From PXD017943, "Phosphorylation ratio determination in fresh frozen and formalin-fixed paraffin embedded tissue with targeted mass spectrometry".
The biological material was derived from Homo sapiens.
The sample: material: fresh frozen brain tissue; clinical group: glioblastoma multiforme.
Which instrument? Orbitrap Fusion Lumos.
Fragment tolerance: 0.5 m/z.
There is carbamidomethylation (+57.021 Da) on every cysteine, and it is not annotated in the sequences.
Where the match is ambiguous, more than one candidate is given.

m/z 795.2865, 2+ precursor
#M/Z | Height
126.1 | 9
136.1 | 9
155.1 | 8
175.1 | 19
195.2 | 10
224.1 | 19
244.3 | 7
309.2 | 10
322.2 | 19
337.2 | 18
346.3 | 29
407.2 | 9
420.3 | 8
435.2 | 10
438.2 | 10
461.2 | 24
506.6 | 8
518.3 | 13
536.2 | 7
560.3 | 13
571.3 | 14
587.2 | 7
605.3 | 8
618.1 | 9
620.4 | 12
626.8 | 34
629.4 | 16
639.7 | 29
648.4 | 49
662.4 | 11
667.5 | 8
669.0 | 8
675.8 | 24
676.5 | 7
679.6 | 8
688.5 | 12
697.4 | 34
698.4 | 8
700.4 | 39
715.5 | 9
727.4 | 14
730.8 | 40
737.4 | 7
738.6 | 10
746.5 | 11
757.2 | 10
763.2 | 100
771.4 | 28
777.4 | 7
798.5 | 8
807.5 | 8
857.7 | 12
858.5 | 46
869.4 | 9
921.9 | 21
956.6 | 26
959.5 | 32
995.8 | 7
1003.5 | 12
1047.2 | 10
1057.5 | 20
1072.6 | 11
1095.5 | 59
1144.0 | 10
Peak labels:
| m/z | ion |
|---|---|
| 175.1 | y1 +R |
| 346.3 | y3 +GN |
| 461.2 | y4 +D |
| 560.3 | y5 +V |
| 727.4 | y6 +S[Phospho] |
| 798.5 | y7 +A |
| 869.4 | y8 +A |
| 956.6 | y9 +S |
| 1057.5 | y10 +T |
| 420.3 | b3 +T[Phospho]AS[Phospho] |
| 629.4 | y6-H3PO4 |
| 700.4 | y7-H3PO4 |
| 771.4 | y8-H3PO4 |
| 858.5 | y9-H3PO4 |
| 959.5 | y10-H3PO4 |
| 1072.6 | y11-H3PO4 |
| 620.4 | y12-H3PO4^2 |
| 155.1 | b2-H3PO4 |
| 322.2 | b3-H3PO4 |
| 435.2 | b4-H3PO4 |
| 536.2 | b5-H3PO4 |
| 746.5 | precursor-H3PO4^2 |
Peptide call: T[Phospho]AS[Phospho]LTSAAS[Phospho]VDGNR
Confidence: near certain, 99%
Modifications: phosphorylation on T1, phosphorylation on S3 and phosphorylation on S9
Calculated mass: 1588.5573 Da
Precursor mass error: +0.7 ppm
Bond coverage: 10 of 13
From protein: Protein NDRG2 (NDRG2, Q9UN36)
Position in protein: 330-343
Protein's organism: Homo sapiens